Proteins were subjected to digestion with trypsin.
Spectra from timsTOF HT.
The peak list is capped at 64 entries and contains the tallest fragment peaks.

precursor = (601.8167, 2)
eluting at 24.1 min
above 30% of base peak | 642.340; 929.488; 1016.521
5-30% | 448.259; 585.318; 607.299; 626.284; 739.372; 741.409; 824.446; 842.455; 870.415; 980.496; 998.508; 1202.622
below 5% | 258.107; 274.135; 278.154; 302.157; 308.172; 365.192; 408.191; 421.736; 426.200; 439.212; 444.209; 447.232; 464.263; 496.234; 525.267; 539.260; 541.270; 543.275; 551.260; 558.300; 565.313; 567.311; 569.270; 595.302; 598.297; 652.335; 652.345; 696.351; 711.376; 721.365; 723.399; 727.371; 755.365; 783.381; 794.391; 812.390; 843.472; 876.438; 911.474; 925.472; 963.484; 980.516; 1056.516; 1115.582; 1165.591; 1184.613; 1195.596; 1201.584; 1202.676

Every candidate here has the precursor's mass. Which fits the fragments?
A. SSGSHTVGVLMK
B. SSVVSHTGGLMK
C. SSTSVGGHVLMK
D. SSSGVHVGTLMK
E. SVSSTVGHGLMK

The answer is SVSSTVGHGLMK, option E.

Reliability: 99%
Peak labels: 278.15 is y2, 308.17 is int HGL, 365.19 is int GHGL, 421.74 is y8 2+, 439.21 is int HGLM, 444.21 is b5-H2O, 448.26 is y4, 543.28 is b6-H2O, 558.30 is y11 2+, 585.32 is y5, 642.34 is y6, 727.37 is a8, 741.41 is y7, 755.37 is b8, 812.39 is b9, 824.45 is y8-H2O, 842.46 is y8, 911.47 is y9-H2O, 925.47 is b10, 929.49 is y9, 998.51 is y10-H2O, 1016.52 is y10, 1056.52 is b11, 1115.58 is y11, 1202.62 is precursor